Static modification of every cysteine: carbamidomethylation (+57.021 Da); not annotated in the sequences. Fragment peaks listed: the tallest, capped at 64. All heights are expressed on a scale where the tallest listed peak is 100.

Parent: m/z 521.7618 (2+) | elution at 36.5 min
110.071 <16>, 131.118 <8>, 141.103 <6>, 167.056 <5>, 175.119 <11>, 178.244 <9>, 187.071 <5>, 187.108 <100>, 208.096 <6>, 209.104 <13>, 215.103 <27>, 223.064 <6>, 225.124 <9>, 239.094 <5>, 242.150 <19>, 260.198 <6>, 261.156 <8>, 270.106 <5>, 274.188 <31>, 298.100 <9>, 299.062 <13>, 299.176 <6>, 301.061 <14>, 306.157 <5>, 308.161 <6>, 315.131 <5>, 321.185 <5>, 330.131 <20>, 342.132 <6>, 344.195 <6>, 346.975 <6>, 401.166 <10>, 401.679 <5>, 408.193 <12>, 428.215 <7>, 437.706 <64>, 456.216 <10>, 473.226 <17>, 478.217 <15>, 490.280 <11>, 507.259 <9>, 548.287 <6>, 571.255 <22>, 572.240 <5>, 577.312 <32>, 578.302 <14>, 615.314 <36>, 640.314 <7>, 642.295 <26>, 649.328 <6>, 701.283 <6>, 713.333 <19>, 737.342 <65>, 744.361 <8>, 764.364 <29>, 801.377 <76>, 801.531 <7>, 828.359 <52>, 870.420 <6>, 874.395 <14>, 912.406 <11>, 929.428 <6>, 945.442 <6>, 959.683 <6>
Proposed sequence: IQGEPEDVR
Posterior probability: 0.99
Chemical formula: C43H71N13O17 | Calculated monoisotopic mass: 1041.5091 Da | Mass error: -0.0 ppm | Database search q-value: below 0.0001 | Protein's organism: Caenorhabditis elegans | Precursor neutral mass: 1041.509 Da | Order taken from the database: P5-D7
Marked peaks: 175.119 [y1], 225.124 [b2-NH3], 242.150 [b2], 274.188 [y2], 299.176 [b3], 308.161 [y5 2+], 315.131 [internal QGE], 342.132 [internal PED], 428.215 [b4], 456.216 [y8-H2O 2+], 507.259 [b5-H2O], 615.314 [y5], 744.361 [y6], 801.377 [y7], 912.406 [y8-NH3], 929.428 [y8]

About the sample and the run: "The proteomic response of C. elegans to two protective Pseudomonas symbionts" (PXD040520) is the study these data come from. Origin (species): Caenorhabditis elegans. Recorded for this sample: material: whole body; genotype: wild type; treatment: Escherichia coli OP50 (control); time: 12 h post L4 (young adult); medium: peptone-free medium plates. Digestion: trypsin. Mass spectrometer Orbitrap Fusion Lumos, fragmentation HCD.